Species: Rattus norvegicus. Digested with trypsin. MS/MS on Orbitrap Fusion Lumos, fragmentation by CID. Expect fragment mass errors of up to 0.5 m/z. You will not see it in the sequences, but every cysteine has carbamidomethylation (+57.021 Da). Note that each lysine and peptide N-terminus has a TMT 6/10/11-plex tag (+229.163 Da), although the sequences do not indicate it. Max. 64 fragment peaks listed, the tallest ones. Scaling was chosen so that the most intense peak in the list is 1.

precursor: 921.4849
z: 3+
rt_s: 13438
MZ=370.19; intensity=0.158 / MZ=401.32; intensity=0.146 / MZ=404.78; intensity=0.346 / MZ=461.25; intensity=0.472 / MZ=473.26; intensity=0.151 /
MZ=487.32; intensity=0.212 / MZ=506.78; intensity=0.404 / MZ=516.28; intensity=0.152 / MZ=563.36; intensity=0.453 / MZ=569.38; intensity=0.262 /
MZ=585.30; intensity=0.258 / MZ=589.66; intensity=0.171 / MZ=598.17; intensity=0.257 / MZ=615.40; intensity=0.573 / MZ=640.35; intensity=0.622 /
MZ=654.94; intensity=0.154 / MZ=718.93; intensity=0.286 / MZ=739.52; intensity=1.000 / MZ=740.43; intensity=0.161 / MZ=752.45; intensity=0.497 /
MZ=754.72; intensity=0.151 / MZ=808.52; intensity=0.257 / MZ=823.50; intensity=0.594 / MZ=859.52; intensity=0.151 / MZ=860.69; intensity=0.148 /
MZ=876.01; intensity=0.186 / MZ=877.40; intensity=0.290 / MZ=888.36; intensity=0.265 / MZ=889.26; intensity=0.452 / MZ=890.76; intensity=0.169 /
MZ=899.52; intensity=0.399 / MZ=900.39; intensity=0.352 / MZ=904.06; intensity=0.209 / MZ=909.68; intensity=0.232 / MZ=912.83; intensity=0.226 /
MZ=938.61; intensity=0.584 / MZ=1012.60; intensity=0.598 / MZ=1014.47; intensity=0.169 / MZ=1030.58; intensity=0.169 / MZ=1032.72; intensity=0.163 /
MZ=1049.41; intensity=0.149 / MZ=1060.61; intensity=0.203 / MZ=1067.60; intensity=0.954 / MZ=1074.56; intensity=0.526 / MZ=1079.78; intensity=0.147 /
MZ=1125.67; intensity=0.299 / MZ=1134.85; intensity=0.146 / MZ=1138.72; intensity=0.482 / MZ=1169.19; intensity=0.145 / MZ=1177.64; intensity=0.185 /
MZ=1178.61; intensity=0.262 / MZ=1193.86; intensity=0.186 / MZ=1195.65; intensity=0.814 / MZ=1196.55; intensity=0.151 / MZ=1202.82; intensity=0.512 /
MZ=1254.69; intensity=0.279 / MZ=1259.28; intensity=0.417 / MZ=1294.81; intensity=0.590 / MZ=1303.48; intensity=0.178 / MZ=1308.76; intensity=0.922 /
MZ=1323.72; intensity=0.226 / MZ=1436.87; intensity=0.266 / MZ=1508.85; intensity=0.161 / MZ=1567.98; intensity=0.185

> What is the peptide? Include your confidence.
GNPAAVCLLESILQEDAHQQIAR
Certainty: high

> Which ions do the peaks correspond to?
401.32 -> b2 | 487.32 -> y4 | 569.38 -> b4 | 615.40 -> y5 | 640.35 -> b5 | 654.94 -> y11++ | 718.93 -> b12-H2O++ | 739.52 -> b6 | 740.43 -> b6 M+1 | 752.45 -> y6 | 823.50 -> y7 | 876.01 -> y15++ | 899.52 -> b7 | 904.06 -> b15-H2O++ | 938.61 -> y8 | 1012.60 -> b8 or y17++ | 1067.60 -> y9 | 1074.56 -> b18++ | 1125.67 -> b9 | 1138.72 -> b19++ | 1177.64 -> y10-H2O | 1178.61 -> y10-NH3 | 1193.86 -> b20-H2O++ | 1195.65 -> y10 | 1196.55 -> y10 M+1 | 1202.82 -> b20++ | 1254.69 -> b10 | 1259.28 -> b21++ | 1294.81 -> b22++ | 1308.76 -> y11 | 1323.72 -> b11-H2O | 1436.87 -> b12-H2O | 1508.85 -> y13 | 1567.98 -> b13